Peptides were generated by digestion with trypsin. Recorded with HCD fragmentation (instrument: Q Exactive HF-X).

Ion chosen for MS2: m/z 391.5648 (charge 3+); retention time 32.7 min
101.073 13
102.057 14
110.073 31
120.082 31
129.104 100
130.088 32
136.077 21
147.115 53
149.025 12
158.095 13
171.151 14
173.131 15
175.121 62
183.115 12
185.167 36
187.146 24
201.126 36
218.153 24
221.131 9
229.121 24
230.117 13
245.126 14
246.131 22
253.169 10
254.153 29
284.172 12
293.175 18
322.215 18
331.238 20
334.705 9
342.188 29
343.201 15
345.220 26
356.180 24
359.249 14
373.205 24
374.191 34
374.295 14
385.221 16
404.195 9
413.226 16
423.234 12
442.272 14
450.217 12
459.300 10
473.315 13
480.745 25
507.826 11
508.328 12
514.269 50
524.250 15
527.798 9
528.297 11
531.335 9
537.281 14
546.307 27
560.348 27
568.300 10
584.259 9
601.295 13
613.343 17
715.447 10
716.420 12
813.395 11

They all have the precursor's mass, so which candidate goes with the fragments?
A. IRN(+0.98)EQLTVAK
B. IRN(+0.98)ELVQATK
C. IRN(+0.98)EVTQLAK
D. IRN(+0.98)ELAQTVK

C, that is, IRN(+0.98)EVTQLAK.

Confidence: 98%
Fragment matches: 129.10 y1-H2O | 147.12 y1 | 514.27 b4 | 201.13 y2-NH3 | 130.09 y1-NH3 | 560.35 y5 | 218.15 y2 | 331.24 y3 | 613.34 b5 | 385.22 b3 | 343.20 int. TQL | 102.06 imm E | 442.27 y4-NH3 | 101.07 imm Q | 459.30 y4 | 253.17 b2-NH3